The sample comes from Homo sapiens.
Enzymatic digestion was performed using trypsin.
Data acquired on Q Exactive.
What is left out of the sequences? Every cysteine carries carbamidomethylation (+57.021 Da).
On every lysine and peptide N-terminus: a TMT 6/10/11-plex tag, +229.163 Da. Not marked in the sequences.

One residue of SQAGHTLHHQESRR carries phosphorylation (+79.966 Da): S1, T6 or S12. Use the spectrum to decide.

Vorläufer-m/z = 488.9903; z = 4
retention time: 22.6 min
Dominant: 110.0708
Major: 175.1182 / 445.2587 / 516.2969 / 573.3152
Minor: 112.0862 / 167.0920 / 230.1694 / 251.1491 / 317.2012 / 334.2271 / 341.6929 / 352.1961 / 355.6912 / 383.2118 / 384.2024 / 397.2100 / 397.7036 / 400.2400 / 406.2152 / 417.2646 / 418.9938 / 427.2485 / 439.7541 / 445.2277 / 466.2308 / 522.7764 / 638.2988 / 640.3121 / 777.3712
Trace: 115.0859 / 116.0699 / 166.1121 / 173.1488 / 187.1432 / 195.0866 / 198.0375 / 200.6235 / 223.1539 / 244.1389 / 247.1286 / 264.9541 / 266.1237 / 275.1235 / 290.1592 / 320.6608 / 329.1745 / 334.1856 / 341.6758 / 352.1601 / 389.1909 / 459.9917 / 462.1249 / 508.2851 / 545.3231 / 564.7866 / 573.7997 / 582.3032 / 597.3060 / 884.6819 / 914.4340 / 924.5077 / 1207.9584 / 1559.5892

Position of the modification: S12. Written out: SQAGHTLHHQES(ph)RR. It is S12, and not T6, that fits b6^2 at 406.2152 and b7 at 924.5077. On the basis of b2 at 445.2587, b3 at 516.2969 and b4 at 573.3152, the site that fits is S12, not S1.

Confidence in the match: firm
Fragment ions: {"175.12": "y1", "166.11": "y2^2", "317.20": "b1", "445.26": "b2", "516.30": "b3", "573.32": "b4", "355.69": "b5^2", "406.22": "b6^2", "924.51": "b7", "400.24": "y3-98", "200.62": "y3-98^2", "329.17": "y5-98^2", "466.23": "y7-98^2", "427.25": "b2-18", "397.21": "b6-18^2", "397.70": "b6-17^2", "522.78": "b8-17^2", "417.26": "a2", "545.32": "a4", "167.09": "int. GH-28", "195.09": "int. GH", "223.15": "int. LH-28", "247.13": "int. HH-28", "251.15": "int. LH", "266.12": "int. HQ", "275.12": "int. HH", "334.19": "int. HTL-18", "352.20": "int. HTL", "110.07": "H immonium", "112.09": "R-17 immonium", "230.17": "whole tag"}